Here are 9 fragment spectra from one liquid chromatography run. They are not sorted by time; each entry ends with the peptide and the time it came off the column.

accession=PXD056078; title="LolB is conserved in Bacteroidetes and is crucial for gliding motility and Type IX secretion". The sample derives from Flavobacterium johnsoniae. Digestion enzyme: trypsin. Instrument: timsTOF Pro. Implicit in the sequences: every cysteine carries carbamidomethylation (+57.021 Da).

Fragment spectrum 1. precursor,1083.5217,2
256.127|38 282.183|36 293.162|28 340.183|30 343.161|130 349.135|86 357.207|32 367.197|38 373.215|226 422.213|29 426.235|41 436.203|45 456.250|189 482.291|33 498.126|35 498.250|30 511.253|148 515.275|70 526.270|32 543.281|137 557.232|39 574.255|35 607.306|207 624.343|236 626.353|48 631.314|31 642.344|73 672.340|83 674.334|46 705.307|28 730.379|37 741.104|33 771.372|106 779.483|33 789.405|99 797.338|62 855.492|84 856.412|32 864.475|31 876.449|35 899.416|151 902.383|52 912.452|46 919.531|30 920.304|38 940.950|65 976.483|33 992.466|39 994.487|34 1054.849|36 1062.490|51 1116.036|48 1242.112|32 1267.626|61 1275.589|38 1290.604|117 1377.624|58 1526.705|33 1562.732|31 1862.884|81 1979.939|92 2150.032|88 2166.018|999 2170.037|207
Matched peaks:
b_4: 343.161
y_3: 373.215
y_4-H2O: 426.235
b_5: 456.250
b_6: 543.281
y_5: 607.306
b_7-H2O: 624.343
b_7: 642.344
b_8: 789.405
b_9: 876.449
y_7: 899.416
y_15++: 912.452
y_16++: 940.950
y_8: 1062.490
b_12: 1267.626
y_10: 1290.604
y_11: 1377.624
y_16-H2O: 1862.884
y_17: 1979.939
Peptide call: DAVGLSVFSDIYEYYAPEK (secure, 99%)
Recorded at 58.5 min

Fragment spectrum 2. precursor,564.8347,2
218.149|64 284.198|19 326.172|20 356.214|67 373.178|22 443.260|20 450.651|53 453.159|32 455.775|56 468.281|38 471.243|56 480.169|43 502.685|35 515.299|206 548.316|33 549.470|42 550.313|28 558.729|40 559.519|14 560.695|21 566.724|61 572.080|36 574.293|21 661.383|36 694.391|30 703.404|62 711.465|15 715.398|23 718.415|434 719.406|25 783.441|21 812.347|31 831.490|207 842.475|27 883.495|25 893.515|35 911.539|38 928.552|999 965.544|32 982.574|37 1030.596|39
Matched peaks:
y_2: 218.149
LGI internal: 284.198
y_4-H2O: 443.260
y_9-H2O++: 455.775
b_5: 468.281
y_10++: 515.299
y_6: 661.383
y_7: 718.415
y_8: 831.490
b_9-H2O: 893.515
y_9: 928.552
b_10-NH3: 965.544
b_10: 982.574
Peptide call: VTPLGISKDAK (secure, 99%)
Recorded at 19.6 min

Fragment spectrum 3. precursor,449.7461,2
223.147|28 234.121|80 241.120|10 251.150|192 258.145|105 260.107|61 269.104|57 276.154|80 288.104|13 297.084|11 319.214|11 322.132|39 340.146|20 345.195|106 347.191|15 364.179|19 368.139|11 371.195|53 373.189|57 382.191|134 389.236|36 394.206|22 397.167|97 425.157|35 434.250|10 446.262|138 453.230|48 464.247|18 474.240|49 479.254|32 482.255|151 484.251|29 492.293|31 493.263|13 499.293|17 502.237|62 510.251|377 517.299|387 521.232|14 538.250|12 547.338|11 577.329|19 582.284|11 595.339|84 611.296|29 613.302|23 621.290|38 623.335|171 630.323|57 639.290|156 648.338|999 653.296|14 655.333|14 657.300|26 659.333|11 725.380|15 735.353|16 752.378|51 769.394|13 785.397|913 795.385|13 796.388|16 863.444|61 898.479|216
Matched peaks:
b_2: 251.150
y_2-H2O: 258.145
MAG internal: 260.107
y_2: 276.154
HMA internal: 340.146
b_3-H2O: 364.179
AGIE internal: 371.195
MAGI internal: 373.189
b_3: 382.191
y_3: 389.236
HMAG internal: 397.167
y_4: 446.262
b_4: 453.230
a_5: 482.255
y_5-H2O: 499.293
b_5: 510.251
y_5: 517.299
a_6: 595.339
b_6: 623.335
y_6-H2O: 630.323
y_6: 648.338
b_7: 752.378
y_7: 785.397
precursor: 898.479
Peptide call: LHMAGIEK (secure, 99%)
Recorded at 17.8 min

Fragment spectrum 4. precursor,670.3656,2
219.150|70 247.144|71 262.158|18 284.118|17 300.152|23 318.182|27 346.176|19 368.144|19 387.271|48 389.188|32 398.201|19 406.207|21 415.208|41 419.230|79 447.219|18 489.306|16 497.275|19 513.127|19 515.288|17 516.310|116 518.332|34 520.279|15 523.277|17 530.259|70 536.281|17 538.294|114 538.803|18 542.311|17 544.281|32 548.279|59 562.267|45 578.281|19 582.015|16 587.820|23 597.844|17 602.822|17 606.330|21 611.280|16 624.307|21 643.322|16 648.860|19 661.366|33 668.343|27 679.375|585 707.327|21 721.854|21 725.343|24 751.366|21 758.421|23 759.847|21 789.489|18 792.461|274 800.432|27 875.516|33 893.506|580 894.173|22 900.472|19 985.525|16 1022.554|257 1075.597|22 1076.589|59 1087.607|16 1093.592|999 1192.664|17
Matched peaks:
a_2: 219.150
b_2: 247.144
b_3: 318.182
y_3: 387.271
a_4: 419.230
b_4: 447.219
y_4: 516.310
a_5: 520.279
b_5-H2O: 530.259
y_9-H2O++: 538.294
b_5: 548.279
y_10-H2O++: 587.820
b_6: 661.366
y_5: 679.375
y_6: 792.461
y_7: 893.506
y_8: 1022.554
y_9-H2O: 1075.597
y_9: 1093.592
y_10: 1192.664
Peptide call: FVAETIYEIVR (secure, 99%)
Recorded at 46.7 min

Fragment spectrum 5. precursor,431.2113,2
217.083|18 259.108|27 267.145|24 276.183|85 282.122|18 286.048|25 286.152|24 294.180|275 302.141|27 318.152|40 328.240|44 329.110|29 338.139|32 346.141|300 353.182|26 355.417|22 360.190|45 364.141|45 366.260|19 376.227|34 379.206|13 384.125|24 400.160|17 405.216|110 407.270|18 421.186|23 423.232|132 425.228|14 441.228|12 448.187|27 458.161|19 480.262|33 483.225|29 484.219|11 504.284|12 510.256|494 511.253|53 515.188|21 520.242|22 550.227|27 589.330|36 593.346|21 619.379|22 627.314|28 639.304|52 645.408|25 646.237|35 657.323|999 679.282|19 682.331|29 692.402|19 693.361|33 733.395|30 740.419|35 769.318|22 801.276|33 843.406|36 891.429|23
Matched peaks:
SE internal: 217.083
y_2: 294.180
y_3-H2O: 405.216
b_4-H2O: 421.186
y_3: 423.232
y_4: 510.256
b_5-H2O: 550.227
y_5-H2O: 639.304
y_5: 657.323
Peptide call: GFFSEFK (secure, 99%)
Recorded at 37.3 min

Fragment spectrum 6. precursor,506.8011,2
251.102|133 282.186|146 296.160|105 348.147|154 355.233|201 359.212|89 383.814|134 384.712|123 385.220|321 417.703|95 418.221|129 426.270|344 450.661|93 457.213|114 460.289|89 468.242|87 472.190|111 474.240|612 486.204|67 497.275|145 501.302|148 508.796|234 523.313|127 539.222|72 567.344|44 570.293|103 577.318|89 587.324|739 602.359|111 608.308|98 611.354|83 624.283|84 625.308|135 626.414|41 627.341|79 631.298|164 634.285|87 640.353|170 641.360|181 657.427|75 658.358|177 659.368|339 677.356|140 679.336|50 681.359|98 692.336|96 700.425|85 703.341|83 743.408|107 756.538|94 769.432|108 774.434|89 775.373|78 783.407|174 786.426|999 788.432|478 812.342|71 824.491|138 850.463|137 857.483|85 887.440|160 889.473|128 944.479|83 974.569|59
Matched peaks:
b_3: 355.233
b_4: 426.270
y_4-NH3: 457.213
y_4: 474.240
y_5-NH3: 570.293
y_5: 587.324
y_6: 658.358
y_7: 786.426
Peptide call: LIQALGQNR (secure, 99%)
Recorded at 22.6 min

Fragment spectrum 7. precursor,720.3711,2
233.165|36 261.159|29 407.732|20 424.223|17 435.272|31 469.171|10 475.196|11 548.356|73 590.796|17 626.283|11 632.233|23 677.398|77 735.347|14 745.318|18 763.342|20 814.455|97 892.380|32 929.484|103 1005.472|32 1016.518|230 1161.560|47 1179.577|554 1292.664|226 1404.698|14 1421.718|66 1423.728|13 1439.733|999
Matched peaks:
a_2: 233.165
b_2: 261.159
y_6++: 407.732
b_3: 424.223
y_3: 435.272
SDHE internal: 469.171
y_4: 548.356
b_5: 626.283
y_5: 677.398
a_6: 735.347
b_6: 763.342
y_6: 814.455
b_7: 892.380
y_7: 929.484
b_8: 1005.472
y_8: 1016.518
y_9-H2O: 1161.560
y_9: 1179.577
y_10: 1292.664
precursor: 1439.733
Peptide call: FLYSDHEIFLR (secure, 99%)
Recorded at 38.5 min

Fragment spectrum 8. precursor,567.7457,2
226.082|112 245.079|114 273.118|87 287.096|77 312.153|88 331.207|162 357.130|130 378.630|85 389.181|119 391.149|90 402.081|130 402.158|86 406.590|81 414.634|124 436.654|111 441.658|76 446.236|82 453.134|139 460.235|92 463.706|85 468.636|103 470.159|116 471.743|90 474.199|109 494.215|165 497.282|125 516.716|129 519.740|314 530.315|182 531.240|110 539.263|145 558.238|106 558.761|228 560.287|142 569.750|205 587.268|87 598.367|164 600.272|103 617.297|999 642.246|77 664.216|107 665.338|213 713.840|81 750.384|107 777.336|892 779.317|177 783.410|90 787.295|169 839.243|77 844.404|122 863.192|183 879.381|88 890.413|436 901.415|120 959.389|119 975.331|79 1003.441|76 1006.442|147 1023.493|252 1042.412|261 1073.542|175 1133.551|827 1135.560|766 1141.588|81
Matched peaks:
b_2: 245.079
y_3: 331.207
y_4: 446.236
y_9-H2O++: 494.215
y_5: 560.287
y_6-NH3: 600.272
y_6: 617.297
y_7: 777.336
y_8: 890.413
Peptide call: EDLCGNDVGR (secure, 99%)
Recorded at 14.9 min

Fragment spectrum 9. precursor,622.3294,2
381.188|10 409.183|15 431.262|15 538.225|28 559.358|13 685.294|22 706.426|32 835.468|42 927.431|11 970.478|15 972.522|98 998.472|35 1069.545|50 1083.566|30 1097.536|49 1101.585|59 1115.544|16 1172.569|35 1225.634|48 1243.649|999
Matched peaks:
a_4: 381.188
b_4: 409.183
y_5: 431.262
b_5: 538.225
y_6: 559.358
b_6: 685.294
y_7: 706.426
y_8: 835.468
b_9: 927.431
a_10: 970.478
y_9: 972.522
b_10: 998.472
a_11: 1069.545
y_10-H2O: 1083.566
b_11: 1097.536
precursor: 1243.649
Peptide call: AAEHEFKGGAVK (secure, 99%)
Recorded at 9.8 min